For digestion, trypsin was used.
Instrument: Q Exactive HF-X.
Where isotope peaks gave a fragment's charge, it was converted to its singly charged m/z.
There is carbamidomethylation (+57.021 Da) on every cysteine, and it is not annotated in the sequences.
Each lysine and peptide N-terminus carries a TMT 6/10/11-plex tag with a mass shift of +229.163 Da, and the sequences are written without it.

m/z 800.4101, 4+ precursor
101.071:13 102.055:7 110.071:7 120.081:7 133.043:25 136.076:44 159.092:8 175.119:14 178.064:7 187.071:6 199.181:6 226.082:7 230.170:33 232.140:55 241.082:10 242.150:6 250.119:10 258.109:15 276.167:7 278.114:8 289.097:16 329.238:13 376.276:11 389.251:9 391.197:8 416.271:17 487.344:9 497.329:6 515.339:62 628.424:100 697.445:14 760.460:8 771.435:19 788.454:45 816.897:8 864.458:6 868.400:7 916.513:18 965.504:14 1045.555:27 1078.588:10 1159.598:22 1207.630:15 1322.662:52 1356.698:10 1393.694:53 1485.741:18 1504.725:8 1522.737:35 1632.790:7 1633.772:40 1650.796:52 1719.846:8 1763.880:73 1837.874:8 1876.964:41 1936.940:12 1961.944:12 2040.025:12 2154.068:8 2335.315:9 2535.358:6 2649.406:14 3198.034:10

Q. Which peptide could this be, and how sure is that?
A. {"VSVLCQENYLIQEGEEITCKDGR": 0.99}

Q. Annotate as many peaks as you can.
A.
  101.071 Q immonium
  102.055 E immonium
  133.043 C(cam) immonium
  136.076 Y immonium
  175.119 y1
  187.071 int. EG
  230.170 whole tag
  232.140 y2
  242.150 int. IQ
  250.119 int. NY-CO
  258.109 int. QE
  278.114 int. NY
  289.097 int. CQ
  329.238 b1
  391.197 int. NYL
  416.271 b2
  487.344 a3
  497.329 b3-H2O
  515.339 b3
  628.424 b4
  760.460 a5
  788.454 b5
  816.897 y12-H2O++
  864.458 y5
  916.513 b6
  965.504 y6
  1045.555 b7
  1078.588 y7
  1159.598 b8
  1207.630 y8
  1322.662 b9
  1393.694 y10
  1504.725 y11-H2O
  1522.737 y11
  1632.790 y12-H2O
  1633.772 y12-NH3
  1650.796 y12
  1763.880 y13
  1876.964 y14
  2040.025 y15
  2154.068 y16

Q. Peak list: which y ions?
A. y1, y2, y5, y6, y7, y8, y10, y11, y12, y13, y14, y15 and y16.

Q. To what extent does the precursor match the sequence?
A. The m/z should be 800.4098 in theory, so the error is +0.3 ppm.